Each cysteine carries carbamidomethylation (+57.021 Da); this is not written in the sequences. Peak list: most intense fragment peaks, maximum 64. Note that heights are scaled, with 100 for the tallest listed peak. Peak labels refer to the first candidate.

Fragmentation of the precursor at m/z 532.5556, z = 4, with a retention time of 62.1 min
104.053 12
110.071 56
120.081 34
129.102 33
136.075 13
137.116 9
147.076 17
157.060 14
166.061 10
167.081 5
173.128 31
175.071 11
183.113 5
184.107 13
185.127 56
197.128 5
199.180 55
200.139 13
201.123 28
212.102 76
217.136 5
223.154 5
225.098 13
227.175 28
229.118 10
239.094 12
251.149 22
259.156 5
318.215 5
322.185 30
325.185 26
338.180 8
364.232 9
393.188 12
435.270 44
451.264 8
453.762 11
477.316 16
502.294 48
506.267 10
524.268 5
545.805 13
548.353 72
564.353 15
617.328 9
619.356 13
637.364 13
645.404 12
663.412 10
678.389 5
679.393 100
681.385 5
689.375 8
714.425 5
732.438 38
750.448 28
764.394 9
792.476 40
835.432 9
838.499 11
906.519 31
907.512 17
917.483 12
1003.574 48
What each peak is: {"imm(M)": 104.05, "imm(H)": 110.07, "int SS-28": 147.08, "int SS-18": 157.06, "int SL-28": 173.13, "int SS": 175.07, "int SL-18": 183.11, "int PN-28": 184.11, "y1": 185.13, "a2": 199.18, "int SL": 201.12, "int PN": 212.10, "int IH-28": 223.15, "int HS": 225.10, "b2": 227.18, "int IH": 251.15, "y2": 322.19, "int PNI": 325.19, "int IHS": 338.18, "int LIH": 364.23, "y3": 435.27, "int LIHS": 451.26, "y7^2": 453.76, "b4": 477.32, "y8^2": 502.29, "y9^2": 545.81, "y4": 548.35, "b5": 564.35, "b6-18": 645.40, "b6": 663.41, "y5": 679.39, "y12^2": 689.38, "b7-18": 732.44, "b7": 750.45, "y6": 792.48, "y7": 906.52, "y8": 1003.57}
Putative peptide: ILIHSVSLSSSPNIMLLHR[Label:13C(6)15N(4)]
Chance of being right: 99%
Modified residues: a heavy SILAC label on R19; Formula: C88[13C]6H161N23[15N]4O26S; Monoisotopic mass: 2126.1909 Da; Precursor mass error: +1.1 ppm; Share of listed intensity explained: 78%; Bonds covered: 14 of 18; Taxon: Homo sapiens; Order not shown by the fragments: I3-H4, L8-S10

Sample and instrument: The sample analysed here came from Homo sapiens. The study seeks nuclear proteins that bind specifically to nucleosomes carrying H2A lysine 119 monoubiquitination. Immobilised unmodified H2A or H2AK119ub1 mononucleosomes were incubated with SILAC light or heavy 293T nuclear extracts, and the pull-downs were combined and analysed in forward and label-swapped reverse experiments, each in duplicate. Recorded for this sample: strain: HEK293T; material: nuclear extract pull-down; extract: mononucleosome pull-down, in-gel digest; bait: H2AK119ub1 mononucleosome and unmodified H2A mononucleosome mixed. Digestion was done with trypsin. The measurements used Q Exactive as the mass spectrometer and HCD for fragmentation.